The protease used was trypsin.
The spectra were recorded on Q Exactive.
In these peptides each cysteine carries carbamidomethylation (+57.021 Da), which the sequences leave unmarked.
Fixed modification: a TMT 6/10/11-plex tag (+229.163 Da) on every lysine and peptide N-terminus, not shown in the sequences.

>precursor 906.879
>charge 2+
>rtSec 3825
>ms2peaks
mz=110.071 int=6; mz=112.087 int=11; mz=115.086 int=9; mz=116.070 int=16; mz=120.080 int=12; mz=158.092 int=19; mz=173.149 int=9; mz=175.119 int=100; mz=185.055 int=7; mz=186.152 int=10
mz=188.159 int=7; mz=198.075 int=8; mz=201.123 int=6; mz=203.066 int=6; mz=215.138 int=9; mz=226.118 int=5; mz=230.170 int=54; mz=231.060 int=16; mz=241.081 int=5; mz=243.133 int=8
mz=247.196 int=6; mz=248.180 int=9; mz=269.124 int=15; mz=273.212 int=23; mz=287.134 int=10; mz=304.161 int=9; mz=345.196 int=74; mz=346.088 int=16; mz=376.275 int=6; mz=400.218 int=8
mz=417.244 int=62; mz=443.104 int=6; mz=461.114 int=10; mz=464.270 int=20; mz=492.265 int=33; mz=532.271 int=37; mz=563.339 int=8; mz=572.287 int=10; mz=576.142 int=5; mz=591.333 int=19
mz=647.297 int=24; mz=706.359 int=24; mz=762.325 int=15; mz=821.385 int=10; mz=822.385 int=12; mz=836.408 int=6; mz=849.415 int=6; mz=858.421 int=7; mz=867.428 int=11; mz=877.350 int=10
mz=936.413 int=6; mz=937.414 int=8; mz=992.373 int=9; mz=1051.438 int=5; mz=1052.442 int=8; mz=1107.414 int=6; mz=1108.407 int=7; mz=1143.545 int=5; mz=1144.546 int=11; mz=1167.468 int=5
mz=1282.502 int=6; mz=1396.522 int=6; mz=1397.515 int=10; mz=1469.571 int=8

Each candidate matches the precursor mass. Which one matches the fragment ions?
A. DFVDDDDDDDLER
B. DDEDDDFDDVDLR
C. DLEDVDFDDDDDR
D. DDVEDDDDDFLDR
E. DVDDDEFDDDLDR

The answer is A, DFVDDDDDDDLER. How many b and y ions does each candidate match? 17 for A, 2 for B, 2 for C, 2 for D and 2 for E.

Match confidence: 0.90
Peaks accounted for:
imm(R-17)	112.087
imm(F)	120.080
y1-17	158.092
y1	175.119
internal-DD-28	203.066
internal-LE-28	215.138
whole tag	230.170
internal-DD	231.060
internal-LE	243.133
y2-17	287.134
y2	304.161
b1	345.196
internal-DDD	346.088
y3-17	400.218
y3	417.244
internal-DDDD	461.114
a2	464.270
b2	492.265
y4	532.271
a3	563.339
b3	591.333
y5	647.297
b4	706.359
y6	762.325
b5	821.385
y7	877.350
b6	936.413
y8	992.373
b7	1051.438
y9	1107.414
y9 M+1	1108.407
b10	1396.522
b10 M+1	1397.515